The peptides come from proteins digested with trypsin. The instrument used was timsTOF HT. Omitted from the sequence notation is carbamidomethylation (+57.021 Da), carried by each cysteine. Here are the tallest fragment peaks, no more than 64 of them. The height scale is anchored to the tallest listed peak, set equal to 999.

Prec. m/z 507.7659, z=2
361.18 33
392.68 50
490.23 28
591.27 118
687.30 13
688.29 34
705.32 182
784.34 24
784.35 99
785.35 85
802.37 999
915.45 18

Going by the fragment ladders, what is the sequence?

The precursor ion at m/z 507.7659 carries charge 2+, so its neutral mass is 1013.517 Da.

y ions: C-terminus first, starting mass water plus a proton (19.018):
y ion 361.18: +342.16 = perhaps R + W (order unknown)
y ion 490.23: +129.05 = E
y ion 591.27: +101.04 = T
y ion 705.32: +114.05 = N
y ion 802.37: +97.05 = P
y ion 915.45: +113.08 = L/I
Whole peptide (MH+) minus the last y ion: 99.07 = V

Combined: VLPNTE[342.16]. These steps give only the mass of each gap. Each L may be isoleucine.

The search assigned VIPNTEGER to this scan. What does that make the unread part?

GER accounts for the 342.16 gap (calc. 342.165).
The peptide's calculated mass is 1013.514 Da.

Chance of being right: 99%
Assignments:
mz,ion
802.37,y(7)
705.32,y(6)
591.27,y(5)
785.35,y(7)-NH3
392.68,y(7)-H2O++
688.29,y(6)-NH3
361.18,y(3)
490.23,y(4)
915.45,y(8)
687.30,y(6)-H2O